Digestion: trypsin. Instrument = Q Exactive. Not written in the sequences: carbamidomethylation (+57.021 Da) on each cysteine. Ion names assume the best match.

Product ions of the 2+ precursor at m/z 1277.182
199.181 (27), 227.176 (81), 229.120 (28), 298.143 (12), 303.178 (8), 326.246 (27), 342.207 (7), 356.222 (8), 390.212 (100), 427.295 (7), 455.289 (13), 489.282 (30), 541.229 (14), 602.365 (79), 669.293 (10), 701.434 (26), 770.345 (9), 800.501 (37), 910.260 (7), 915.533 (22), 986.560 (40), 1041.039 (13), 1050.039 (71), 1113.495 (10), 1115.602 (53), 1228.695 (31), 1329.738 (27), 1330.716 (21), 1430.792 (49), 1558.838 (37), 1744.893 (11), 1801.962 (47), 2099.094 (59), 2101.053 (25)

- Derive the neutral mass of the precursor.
  2552.349 Da, the result of (m/z minus 1.00728) times 2.

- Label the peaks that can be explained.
  303.18 y3 +AGR, 390.21 y4 +S, 489.28 y5 +V, 602.37 y6 +L, 701.43 y7 +V, 800.50 y8 +V, 915.53 y9 +D, 986.56 y10 +A, 1115.60 y11 +E, 1228.70 y12 +L, 1329.74 y13 +T, 1430.79 y14 +T, 1558.84 y15 +Q, 1744.89 y17 +GE, 1801.96 y18 +G, 2099.09 y21 +PAE, 1050.04 y21++, 227.18 b2 +LI, 326.25 b3 +V, 455.29 b4 +E, 1041.04 y21-H2O++, 199.18 a2, 427.30 a4, 229.12 internal-VE, 298.14 internal-EPA, 541.23 internal-PAEGGE

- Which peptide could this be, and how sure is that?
  LIVEPAEGGEQTTLEADVVLVSAGR (confidence 0.99)

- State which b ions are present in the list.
  b2, b3 and b4.

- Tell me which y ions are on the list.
  y3, y4, y5, y6, y7, y8, y9, y10, y11, y12, y13, y14, y15, y17, y18 and y21.

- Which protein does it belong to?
  Dihydrolipoyl dehydrogenase 2, mitochondrial (LPD2, Q9M5K2), residues 290 to 314; the same sequence is also encoded elsewhere (other genes: 1).

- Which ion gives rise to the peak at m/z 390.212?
  m/z 390.212 = y4; the last 4 residues (SAGR), charge 1+.